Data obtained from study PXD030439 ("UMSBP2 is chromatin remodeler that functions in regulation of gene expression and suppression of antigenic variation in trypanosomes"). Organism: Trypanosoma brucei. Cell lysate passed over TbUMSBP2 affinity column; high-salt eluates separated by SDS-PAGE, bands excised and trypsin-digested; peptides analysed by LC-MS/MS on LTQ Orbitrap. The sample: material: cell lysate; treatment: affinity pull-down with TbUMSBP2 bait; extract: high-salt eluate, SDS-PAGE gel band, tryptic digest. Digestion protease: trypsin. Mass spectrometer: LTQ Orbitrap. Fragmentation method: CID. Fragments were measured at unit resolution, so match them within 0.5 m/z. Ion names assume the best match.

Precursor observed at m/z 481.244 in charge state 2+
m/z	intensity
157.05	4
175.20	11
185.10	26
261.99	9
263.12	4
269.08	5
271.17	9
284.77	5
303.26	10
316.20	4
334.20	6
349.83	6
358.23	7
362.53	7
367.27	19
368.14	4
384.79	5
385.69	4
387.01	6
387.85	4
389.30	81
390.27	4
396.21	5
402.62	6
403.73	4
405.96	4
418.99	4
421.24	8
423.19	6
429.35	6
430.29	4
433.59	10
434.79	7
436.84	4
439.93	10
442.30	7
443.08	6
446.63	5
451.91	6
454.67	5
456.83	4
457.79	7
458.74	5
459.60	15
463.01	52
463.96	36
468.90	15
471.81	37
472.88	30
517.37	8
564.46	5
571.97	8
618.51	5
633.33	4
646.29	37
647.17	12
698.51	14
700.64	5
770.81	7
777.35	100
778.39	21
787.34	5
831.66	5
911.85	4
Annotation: y1 +R at 175.20, y2 +Q at 303.26, y4 +DV at 517.37, y5 +E at 646.29, y6 +M at 777.35, y6++ at 389.30, b2 +AI at 185.10, b3 +M at 316.20, b7 at 787.34, parent-H2O++ at 471.81, y5 iso1 at 647.17, y6 iso1 at 778.39
Top hit: AIMEDVQR
Confidence in the match: 98%
Modifications: none | Monoisotopic mass: 960.4699 Da | Matched intensity: 45% | Cleavages seen: 5 of 7 | Order not shown by the fragments: A1-I2, D5-V6